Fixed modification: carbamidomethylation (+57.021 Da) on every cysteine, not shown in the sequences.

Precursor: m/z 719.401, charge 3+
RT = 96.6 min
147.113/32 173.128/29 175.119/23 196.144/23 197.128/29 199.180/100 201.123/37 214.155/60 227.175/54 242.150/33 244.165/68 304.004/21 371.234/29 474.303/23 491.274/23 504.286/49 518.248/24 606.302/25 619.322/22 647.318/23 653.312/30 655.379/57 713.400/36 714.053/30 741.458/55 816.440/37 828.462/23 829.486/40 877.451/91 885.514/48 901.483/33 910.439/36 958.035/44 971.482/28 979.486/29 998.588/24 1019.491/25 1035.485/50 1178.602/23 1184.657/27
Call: QIIFYIGHGELGSPAVLVSR
Estimated probability: 0.90
Modified residues: none | Bonds covered: 8 of 19 | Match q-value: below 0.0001 | Protein: GDH/6PGL endoplasmic bifunctional protein (SPSB1, A0AAA9SPV0) | Taxon: Bos taurus | Observed mass: 2155.181 Da | Residues the ladder does not order: Q1-I2, F4-H8, G9-E10, G12-S13, P14-V16, L17-S19
Peak annotations:
m/z 175.119: y1+
m/z 474.303: y4+
m/z 741.458: y7+
m/z 371.234: y7++
m/z 885.514: y9+
m/z 998.588: y10+
m/z 1184.657: y12+
m/z 901.483: y17++
m/z 958.035: y18++
m/z 242.150: b2+
m/z 214.155: a2+
m/z 713.400: p-H2O+++

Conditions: Origin (species): Bos taurus. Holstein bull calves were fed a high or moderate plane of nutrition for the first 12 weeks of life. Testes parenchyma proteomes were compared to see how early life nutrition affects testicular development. Cleaved with trypsin. Mass spectrometer: Q Exactive. Fragmentation method: HCD.